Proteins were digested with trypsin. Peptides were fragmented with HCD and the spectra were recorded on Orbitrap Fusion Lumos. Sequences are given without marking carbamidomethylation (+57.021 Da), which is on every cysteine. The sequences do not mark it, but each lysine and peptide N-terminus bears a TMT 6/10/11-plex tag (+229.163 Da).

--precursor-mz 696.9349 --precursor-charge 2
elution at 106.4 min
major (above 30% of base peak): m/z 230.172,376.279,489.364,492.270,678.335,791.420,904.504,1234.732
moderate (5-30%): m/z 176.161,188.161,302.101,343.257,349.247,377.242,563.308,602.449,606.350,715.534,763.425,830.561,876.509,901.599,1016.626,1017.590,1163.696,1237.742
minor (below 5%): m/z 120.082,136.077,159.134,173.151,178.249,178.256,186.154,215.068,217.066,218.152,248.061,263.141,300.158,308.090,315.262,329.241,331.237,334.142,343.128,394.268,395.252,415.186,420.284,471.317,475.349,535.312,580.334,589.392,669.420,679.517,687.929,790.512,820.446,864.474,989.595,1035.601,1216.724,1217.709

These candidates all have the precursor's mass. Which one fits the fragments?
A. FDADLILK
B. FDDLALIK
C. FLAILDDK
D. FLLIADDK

Choose A, FDADLILK. Matched b and y ions per candidate: 14 for A, 10 for B, 4 for C and 4 for D.

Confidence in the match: almost certain, 99%
Matched peaks: 120.08 -> Imm-F | 230.17 -> tag ion | 300.16 -> internal ADL | 302.10 -> internal DAD | 349.25 -> a(1) | 376.28 -> y(1) | 377.24 -> b(1) | 415.19 -> internal DADL | 489.36 -> y(2) | 492.27 -> b(2) | 535.31 -> a(3) | 563.31 -> b(3) | 602.45 -> y(3) | 678.34 -> b(4) | 687.93 -> parent-18^2 | 715.53 -> y(4) | 763.43 -> a(5) | 791.42 -> b(5) | 830.56 -> y(5) | 876.51 -> a(6) | 901.60 -> y(6) | 904.50 -> b(6) | 989.60 -> a(7) | 1016.63 -> y(7) | 1017.59 -> b(7)